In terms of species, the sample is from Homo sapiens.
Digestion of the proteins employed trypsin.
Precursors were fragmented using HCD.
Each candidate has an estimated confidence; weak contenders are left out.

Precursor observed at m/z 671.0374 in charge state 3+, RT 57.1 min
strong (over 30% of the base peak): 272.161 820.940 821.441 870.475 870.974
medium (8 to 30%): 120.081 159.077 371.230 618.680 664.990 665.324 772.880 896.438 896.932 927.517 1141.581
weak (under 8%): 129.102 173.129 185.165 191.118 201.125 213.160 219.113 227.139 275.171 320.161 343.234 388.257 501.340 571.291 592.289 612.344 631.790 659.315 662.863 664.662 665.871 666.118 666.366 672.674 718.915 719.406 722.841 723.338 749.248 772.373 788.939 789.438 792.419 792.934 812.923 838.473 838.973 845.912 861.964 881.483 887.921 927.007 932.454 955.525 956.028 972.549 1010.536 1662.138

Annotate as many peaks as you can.
275.171: y2+, 388.257: y3+, 501.340: y4+, 972.549: y8+, 718.915: y12++, 820.940: y14++, 870.475: y15++, 927.007: y16++, 955.525: y17++, 159.077: b2+, 272.161: b3+, 371.230: b4+, 129.102: y1-H2O+, 788.939: y14-CH4SO++, 838.473: y15-CH4SO++, 861.964: y15-NH3++, 343.234: a4+, 789.438: y14-CH4SO++ 13C, 821.441: y14++ 13C, 838.973: y15-CH4SO++ 13C, 870.974: y15++ 13C, 956.028: y17++ 13C

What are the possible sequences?
TGLVGM(ox)LTHLDDLQLIQK (prob. 99%)

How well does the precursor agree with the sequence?
The m/z calculates to 671.0346, so the error is +4.2 ppm.

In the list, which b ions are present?
b2, b3 and b4.

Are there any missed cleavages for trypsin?
There are none.